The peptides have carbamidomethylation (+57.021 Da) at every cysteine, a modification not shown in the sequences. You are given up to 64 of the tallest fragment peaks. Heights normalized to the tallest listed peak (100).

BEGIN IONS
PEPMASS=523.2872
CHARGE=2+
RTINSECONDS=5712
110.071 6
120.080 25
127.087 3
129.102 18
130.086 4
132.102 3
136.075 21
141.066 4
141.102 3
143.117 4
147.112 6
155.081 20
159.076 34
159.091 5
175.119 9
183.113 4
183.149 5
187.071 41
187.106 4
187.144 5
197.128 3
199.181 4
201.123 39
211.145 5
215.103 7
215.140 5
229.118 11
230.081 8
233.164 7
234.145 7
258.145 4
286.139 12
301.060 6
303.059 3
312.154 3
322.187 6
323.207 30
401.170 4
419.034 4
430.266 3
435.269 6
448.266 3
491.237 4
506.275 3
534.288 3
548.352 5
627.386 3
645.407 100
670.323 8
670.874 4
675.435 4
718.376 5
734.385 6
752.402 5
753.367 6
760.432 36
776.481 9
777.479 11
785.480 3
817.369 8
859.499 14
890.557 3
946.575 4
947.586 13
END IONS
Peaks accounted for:
- y1+, 175.12
- y2+, 322.19
- y3+, 435.27
- y4+, 548.35
- y5+, 645.41
- y5++, 323.21
- y6+, 760.43
- y7+, 859.50
- b2+, 187.07
- b3+, 286.14
- b4+, 401.17
- a2+, 159.08
- a3+, 258.15
- PL-CO internal, 183.15
- VD-CO internal, 187.11
- PL internal, 211.15
- VD internal, 215.10
- VDP internal, 312.15
- immonium F, 120.08
Peptide: DAVDPLLFR - 99%
Modified residues: none; Molecular formula: C48H76N12O14; Mass error: -0.5 ppm; Explained intensity: 53%; Measured neutral mass: 1044.560 Da; Order not shown by the fragments: D1-A2

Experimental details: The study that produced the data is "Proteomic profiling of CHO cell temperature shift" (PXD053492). The analysed material came from Cricetulus griseus. Protein cleavage by trypsin. The fragmentation method was HCD, and the measurements were made on Orbitrap Eclipse.